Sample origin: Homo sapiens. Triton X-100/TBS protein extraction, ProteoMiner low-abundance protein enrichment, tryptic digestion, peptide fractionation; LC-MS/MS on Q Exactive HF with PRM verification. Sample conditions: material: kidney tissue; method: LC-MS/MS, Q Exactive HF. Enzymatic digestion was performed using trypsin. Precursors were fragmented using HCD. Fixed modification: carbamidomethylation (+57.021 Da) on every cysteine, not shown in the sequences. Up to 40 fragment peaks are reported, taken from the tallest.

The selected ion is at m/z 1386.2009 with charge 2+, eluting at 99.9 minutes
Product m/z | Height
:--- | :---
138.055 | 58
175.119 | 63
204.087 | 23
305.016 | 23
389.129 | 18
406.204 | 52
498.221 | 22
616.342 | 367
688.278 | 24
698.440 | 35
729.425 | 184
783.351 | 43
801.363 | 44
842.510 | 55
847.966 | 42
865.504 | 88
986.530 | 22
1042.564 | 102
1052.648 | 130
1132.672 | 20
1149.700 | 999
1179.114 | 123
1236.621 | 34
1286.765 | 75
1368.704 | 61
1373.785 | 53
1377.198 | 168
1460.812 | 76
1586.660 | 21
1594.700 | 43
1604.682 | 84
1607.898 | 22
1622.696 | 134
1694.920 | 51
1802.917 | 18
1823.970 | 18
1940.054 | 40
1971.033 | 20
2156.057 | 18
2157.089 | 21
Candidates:
* EAVDTGDIFESFSSHPPLILPLGSSR, 0.99
Modifications: none; Calculated monoisotopic mass: 2770.3814 Da; Explained intensity: 88%; Protein: Ras-interacting protein 1 (RASIP1, Q5U651); Location: 893-918; Organism: Homo sapiens
Explained peaks: 1149.700 y11; 616.342 y6; 729.425 y7; 1377.198 precursor-H2O++; 1622.696 b15; 1052.648 y10; 1179.114 y22++; 1042.564 y19++; 1604.682 b15-H2O; 1460.812 y14; 1286.765 y12; 175.119 y1; 842.510 y8; 1373.785 y13; 406.204 y4; 1694.920 y16; 801.363 b8; 783.351 b8-H2O; 1594.700 a15; 847.966 y16++; 1236.621 y23++; 688.278 b7; 498.221 b5-H2O; 1607.898 y15; 1132.672 y11-NH3; 1971.033 y18; 389.129 internal DTGD; 2156.057 b20; 1823.970 y17